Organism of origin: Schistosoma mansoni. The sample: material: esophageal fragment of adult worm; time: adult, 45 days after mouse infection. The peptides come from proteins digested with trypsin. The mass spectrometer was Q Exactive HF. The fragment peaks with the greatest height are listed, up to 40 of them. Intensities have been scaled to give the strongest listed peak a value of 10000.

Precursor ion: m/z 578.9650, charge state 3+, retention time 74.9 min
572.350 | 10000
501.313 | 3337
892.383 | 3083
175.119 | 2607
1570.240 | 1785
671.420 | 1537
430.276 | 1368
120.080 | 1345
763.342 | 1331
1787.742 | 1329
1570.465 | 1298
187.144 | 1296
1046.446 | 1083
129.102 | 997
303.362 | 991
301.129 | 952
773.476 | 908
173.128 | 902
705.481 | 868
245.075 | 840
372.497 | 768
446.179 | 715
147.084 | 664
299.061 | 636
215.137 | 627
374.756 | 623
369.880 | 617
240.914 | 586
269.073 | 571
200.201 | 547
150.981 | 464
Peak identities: 175.119 = y1; 245.075 = internal-DE; 301.129 = b2; 430.276 = y4; 446.179 = b3-H2O; 501.313 = y5; 572.350 = y6; 671.420 = y7; 763.342 = b6; 892.383 = b7; 1046.446 = b9-H2O
Proposed sequence: HYYLADEATVAAAIAR
Est. probability: 99%
PTMs: none; Elemental formula: C78H119N21O24; Backbone bonds with an ion: 8 of 15; Stretches of unproven order: H1-Y2, Y3-D6, A8-T9, A13-A15